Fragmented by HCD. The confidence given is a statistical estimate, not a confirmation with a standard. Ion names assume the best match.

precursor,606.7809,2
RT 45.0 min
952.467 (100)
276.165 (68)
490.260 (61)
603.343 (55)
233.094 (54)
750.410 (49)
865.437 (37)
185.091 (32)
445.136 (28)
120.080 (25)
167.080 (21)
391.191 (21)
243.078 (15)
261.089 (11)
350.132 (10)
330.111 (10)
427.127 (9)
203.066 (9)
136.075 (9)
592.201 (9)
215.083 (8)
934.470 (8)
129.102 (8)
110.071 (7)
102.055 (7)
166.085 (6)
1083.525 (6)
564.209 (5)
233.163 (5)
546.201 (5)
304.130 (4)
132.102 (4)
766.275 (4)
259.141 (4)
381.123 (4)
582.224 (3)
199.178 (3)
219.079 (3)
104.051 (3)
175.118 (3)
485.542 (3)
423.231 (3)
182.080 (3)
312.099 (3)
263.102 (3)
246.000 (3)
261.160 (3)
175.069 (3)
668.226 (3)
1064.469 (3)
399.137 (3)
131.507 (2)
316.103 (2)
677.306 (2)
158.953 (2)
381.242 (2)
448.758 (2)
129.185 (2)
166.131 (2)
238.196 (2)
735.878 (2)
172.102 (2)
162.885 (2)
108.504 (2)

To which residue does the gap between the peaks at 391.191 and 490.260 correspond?
The gap amounts to 99.069; the matching residue is valine (V) at residue mass 99.068.

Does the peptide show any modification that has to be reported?
The answer is no.

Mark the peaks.
m/z 175.118: y1
m/z 276.165: y2
m/z 391.191: y3
m/z 490.260: y4
m/z 603.343: y5
m/z 750.410: y6
m/z 865.437: y7
m/z 952.467: y8
m/z 261.089: b2
m/z 259.141: y2-17
m/z 243.078: b2-18
m/z 330.111: b3-18
m/z 445.136: b4-18
m/z 592.201: b5-18
m/z 102.055: a1
m/z 233.094: a2
m/z 175.069: internal SD-28
m/z 203.066: internal SD
m/z 219.079: internal MS
m/z 233.163: internal FI-28
m/z 261.160: internal FI
m/z 263.102: internal DF
m/z 350.132: internal SDF
m/z 104.051: M immonium
m/z 120.080: F immonium

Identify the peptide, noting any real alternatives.
* EMSDFIVDTR (99%)